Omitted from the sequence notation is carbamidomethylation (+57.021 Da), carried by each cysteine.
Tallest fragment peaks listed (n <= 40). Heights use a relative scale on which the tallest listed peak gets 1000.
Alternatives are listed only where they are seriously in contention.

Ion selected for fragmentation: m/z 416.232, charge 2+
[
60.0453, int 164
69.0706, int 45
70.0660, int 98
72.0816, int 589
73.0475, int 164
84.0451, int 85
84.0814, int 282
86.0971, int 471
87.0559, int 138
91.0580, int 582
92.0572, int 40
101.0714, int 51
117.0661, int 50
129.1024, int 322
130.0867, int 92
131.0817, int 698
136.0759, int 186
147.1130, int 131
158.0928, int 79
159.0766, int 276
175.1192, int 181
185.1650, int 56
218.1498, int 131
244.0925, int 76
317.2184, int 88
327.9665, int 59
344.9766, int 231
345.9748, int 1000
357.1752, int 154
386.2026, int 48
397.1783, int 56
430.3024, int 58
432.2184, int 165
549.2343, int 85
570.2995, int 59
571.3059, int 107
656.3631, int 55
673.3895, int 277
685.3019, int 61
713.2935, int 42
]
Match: SANELVAK (confidence 0.99)
PTMs: none
Monoisotopic mass: 830.4498 Da
Explained intensity: 54%
Backbone bonds with an ion: 5 of 7
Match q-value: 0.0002
Protein's organism: Flavobacterium johnsoniae
Residues the ladder does not order: S1-A2, N3-E4
Ion assignments:
[
60.0453, int 164 <a1>
69.0706, int 45 <unassigned>
70.0660, int 98 <unassigned>
72.0816, int 589 <Imm-V>
73.0475, int 164 <unassigned>
84.0451, int 85 <Imm-E-H2O>
84.0814, int 282 <Imm-K-NH3>
86.0971, int 471 <Imm-L/I>
87.0559, int 138 <Imm-N>
91.0580, int 582 <unassigned>
92.0572, int 40 <unassigned>
101.0714, int 51 <unassigned>
117.0661, int 50 <unassigned>
129.1024, int 322 <y1-H2O>
130.0867, int 92 <y1-NH3>
131.0817, int 698 <a2>
136.0759, int 186 <unassigned>
147.1130, int 131 <y1>
158.0928, int 79 <unassigned>
159.0766, int 276 <b2>
175.1192, int 181 <unassigned>
185.1650, int 56 <unassigned>
218.1498, int 131 <y2>
244.0925, int 76 <internal NE>
317.2184, int 88 <y3>
327.9665, int 59 <unassigned>
344.9766, int 231 <unassigned>
345.9748, int 1000 <unassigned>
357.1752, int 154 <internal NEL>
386.2026, int 48 <unassigned>
397.1783, int 56 <unassigned>
430.3024, int 58 <y4>
432.2184, int 165 <unassigned>
549.2343, int 85 <unassigned>
570.2995, int 59 <unassigned>
571.3059, int 107 <unassigned>
656.3631, int 55 <y6-NH3>
673.3895, int 277 <y6>
685.3019, int 61 <unassigned>
713.2935, int 42 <unassigned>
]

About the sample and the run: The sample analysed here came from Flavobacterium johnsoniae. Sample conditions: strain: CJ1827 (streptomycin-resistant derivative of ATCC 17061); material: cell lysate; medium: Casitone Yeast Extract (CYE); extract: anti-GFP co-immunoprecipitation after DSSO cross-linking. Proteolysis was carried out with trypsin. The instrument used was Q Exactive Plus. Peaks come from MaxQuant's processed lists, in which most multiply charged fragments are given as 1+.